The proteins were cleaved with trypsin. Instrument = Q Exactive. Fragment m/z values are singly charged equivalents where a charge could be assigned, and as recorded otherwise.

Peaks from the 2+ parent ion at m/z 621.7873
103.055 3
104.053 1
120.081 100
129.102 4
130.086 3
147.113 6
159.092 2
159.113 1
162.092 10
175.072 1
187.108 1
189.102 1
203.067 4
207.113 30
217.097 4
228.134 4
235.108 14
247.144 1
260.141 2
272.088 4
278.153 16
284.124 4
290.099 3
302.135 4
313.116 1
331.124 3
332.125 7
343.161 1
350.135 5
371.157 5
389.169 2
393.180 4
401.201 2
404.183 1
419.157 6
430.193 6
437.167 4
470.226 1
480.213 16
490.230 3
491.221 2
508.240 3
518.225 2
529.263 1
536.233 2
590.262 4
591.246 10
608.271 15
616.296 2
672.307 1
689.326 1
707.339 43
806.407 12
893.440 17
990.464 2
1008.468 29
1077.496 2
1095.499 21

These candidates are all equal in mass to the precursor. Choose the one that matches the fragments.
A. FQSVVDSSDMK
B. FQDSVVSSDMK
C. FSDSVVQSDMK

C, sequence FSDSVVQSDMK. Series b and y, matched ions: 6 for A, 6 for B and 14 for C.

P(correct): 0.99
Peaks accounted for:
imm M 104.053
imm F 120.081
y(1)-H2O 129.102
y(1)-NH3 130.086
y(1) 147.113
int. SV-CO 159.113
int. SD-CO 175.072
int. SV 187.108
int. SD 203.067
a(2) 207.113
b(2)-H2O 217.097
int. VQ 228.134
b(2) 235.108
y(2)-H2O 260.141
int. SDS-H2O 272.088
y(2) 278.153
int. DSV-H2O 284.124
int. SDS 290.099
int. DSV 302.135
int. QSD-H2O 313.116
int. QSD 331.124
b(3)-H2O 332.125
b(3) 350.135
int. SDSV 389.169
y(3) 393.180
int. DSVV 401.201
b(4)-H2O 419.157
int. VQSD 430.193
b(4) 437.167
y(4) 480.213
a(5) 508.240
b(5)-H2O 518.225
b(5) 536.233
y(5)-H2O 590.262
y(5)-NH3 591.246
y(5) 608.271
y(6)-H2O 689.326
y(6) 707.339
y(7) 806.407
y(8) 893.440
y(9)-H2O 990.464
y(9) 1008.468
y(10)-H2O 1077.496
y(10) 1095.499